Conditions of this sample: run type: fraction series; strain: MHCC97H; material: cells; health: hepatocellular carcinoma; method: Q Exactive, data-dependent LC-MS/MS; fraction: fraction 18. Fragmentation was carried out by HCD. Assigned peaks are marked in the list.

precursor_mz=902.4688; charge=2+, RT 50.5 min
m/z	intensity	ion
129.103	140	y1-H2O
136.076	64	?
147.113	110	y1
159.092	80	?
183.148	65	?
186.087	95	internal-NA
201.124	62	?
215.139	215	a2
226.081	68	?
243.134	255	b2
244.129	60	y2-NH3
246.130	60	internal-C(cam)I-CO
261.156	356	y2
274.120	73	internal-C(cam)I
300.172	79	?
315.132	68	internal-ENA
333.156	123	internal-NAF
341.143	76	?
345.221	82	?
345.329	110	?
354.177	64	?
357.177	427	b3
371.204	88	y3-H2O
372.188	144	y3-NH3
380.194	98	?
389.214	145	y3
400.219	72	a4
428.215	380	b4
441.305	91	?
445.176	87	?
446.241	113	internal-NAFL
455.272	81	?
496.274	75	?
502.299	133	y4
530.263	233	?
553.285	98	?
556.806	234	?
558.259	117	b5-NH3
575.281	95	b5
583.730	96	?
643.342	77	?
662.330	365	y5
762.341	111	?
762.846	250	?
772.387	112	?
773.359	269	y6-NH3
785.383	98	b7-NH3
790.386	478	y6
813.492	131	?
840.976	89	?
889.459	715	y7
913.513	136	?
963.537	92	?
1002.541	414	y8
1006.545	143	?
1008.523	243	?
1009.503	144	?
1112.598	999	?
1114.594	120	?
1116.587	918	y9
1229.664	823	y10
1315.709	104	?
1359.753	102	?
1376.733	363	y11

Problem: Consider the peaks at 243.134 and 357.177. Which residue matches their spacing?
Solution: Between the peaks lies a gap of 114.043, matching asparagine (N), for which the residue mass is 114.043.

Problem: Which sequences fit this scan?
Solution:
#1 LENAFLNLVQC(cam)IQNK | 90%